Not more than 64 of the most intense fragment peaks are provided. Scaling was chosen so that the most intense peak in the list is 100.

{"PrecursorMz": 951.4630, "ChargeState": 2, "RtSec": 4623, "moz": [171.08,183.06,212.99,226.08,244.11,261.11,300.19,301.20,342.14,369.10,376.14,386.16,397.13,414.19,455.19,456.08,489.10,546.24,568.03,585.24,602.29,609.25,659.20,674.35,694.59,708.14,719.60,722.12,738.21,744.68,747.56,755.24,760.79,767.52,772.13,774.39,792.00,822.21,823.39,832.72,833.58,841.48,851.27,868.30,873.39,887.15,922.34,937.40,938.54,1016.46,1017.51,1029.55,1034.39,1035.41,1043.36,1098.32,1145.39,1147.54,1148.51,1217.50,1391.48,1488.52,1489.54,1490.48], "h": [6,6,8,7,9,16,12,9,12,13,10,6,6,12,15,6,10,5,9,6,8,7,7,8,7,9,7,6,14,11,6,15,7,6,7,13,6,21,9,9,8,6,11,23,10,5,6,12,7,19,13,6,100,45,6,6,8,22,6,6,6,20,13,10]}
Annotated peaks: y9 at 1034.39, y9 M+1 at 1035.41, b8 at 868.30, y10 at 1147.54, y13 at 1488.52, y9-H2O at 1016.46, y2 at 261.11, b7 at 755.24, b7-NH3 at 738.21, y9-H2O M+1 at 1017.51, y13 M+1 at 1489.54, b4 at 414.19, b3 at 300.19, y8 at 937.40, y13 2+ at 744.68, b8-NH3 at 851.27, y3 at 376.14, y4 at 489.10, y2-NH3 at 244.11, y5 at 602.29, y8 M+1 at 938.54, b6-NH3 at 609.25, b4-NH3 at 397.13, y5-NH3 at 585.24, y10 M+1 at 1148.51, b2 at 171.08, a4 at 386.16, y12 at 1391.48
Proposed sequence: LGENPDELPN(+0.98)GYLIDNK
Certainty: fairly high, 90%
Calculated monoisotopic mass: 1900.9054 Da
Intensity explained: 60%
Bond coverage: 11 of 16
Protein match: Uncharacterized protein (HMPREF0389_01339, D6GTA1)
Location: 107-123
Organism: Filifactor alocis
Precursor neutral mass: 1900.911 Da
Order not fixed by the main ion series: L1-G2, D6-E7, N10-Y12, N16-K17

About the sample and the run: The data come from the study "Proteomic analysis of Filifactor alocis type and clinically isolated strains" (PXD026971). Origin (species): Filifactor alocis. Sample conditions: material: cells; medium: fastidious anaerobe agar; time: 3 days; extract: tryptic digest (PreOmics iST). The protease here was trypsin. Spectra were recorded on Orbitrap Fusion using HCD fragmentation. Fragments were measured at unit resolution, so match them within 0.5 m/z.